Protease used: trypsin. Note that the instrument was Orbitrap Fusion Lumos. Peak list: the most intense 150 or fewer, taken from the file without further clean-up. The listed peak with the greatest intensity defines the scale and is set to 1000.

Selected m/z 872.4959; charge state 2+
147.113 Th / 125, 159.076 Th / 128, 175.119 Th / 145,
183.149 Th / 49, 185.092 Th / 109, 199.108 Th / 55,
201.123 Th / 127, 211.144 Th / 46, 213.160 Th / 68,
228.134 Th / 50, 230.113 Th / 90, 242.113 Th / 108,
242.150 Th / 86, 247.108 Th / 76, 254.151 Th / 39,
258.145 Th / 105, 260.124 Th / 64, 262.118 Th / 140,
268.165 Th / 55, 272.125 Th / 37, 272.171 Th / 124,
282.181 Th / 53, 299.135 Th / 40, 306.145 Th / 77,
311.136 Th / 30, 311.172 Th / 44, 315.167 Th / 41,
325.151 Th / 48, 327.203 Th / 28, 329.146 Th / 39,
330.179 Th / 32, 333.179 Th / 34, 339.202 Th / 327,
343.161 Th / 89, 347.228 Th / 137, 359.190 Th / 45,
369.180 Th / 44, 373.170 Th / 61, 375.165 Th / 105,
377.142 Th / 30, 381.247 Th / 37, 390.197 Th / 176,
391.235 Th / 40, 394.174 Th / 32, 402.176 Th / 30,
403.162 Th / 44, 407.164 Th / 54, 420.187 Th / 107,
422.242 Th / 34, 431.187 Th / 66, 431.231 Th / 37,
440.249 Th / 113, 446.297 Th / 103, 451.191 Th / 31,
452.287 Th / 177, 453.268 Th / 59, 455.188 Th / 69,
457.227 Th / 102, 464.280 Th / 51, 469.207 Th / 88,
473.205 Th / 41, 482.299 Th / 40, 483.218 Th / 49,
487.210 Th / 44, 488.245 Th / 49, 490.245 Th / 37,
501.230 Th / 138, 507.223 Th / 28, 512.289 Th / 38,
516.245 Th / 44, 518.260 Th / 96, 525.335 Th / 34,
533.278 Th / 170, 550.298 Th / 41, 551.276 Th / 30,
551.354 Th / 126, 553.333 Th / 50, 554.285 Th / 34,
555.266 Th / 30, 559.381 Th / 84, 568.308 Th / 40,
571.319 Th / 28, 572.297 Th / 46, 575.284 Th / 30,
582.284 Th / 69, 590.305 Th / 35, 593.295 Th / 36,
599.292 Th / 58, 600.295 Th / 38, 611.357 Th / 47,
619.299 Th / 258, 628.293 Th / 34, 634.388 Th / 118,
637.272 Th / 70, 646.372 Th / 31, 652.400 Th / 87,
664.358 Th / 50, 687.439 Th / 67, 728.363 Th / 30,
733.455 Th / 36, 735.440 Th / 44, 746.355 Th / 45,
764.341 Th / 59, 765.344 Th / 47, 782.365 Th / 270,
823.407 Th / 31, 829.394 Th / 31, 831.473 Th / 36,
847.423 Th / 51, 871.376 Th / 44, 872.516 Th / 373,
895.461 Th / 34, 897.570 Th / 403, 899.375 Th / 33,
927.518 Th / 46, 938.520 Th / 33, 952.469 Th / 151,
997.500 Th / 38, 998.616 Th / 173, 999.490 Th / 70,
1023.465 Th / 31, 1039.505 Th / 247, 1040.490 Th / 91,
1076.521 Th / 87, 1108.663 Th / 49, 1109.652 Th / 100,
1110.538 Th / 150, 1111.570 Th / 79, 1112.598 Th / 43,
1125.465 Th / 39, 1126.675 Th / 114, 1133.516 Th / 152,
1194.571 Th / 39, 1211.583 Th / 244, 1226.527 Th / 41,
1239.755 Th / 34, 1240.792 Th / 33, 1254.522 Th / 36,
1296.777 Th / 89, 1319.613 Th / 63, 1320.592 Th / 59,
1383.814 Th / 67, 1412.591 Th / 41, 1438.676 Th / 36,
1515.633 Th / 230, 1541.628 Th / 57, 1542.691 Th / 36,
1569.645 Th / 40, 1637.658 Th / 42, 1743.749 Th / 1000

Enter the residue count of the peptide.
17 residues in total.

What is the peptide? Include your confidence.
TGTTSGLQTPIQIVTVK (99%)

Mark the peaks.
y1 = 147.113, b2 = 159.076, b3-H2O = 242.113, b3 = 260.124, b4-H2O = 343.161, y3 = 347.228, y4 = 446.297, b6-H2O = 487.210, y5 = 559.381, y6 = 687.439, b8-H2O = 728.363, b9-H2O = 829.394, b9 = 847.423, y8 = 897.570, y9 = 998.616, y10-H2O = 1108.663, y10-NH3 = 1109.652, y10 = 1126.675, y11 = 1239.755, y12 = 1296.777, y13 = 1383.814
Another precursor seems to contribute: TGFNLTASGIYTQNEK, charge 2, m/z 872.43; its peaks: b3 = 306.145, y3 = 390.197, b4 = 420.187, y5 = 619.299, y6 = 782.365, y8 = 952.469, y9 = 1039.505, y10 = 1110.538, y11 = 1211.583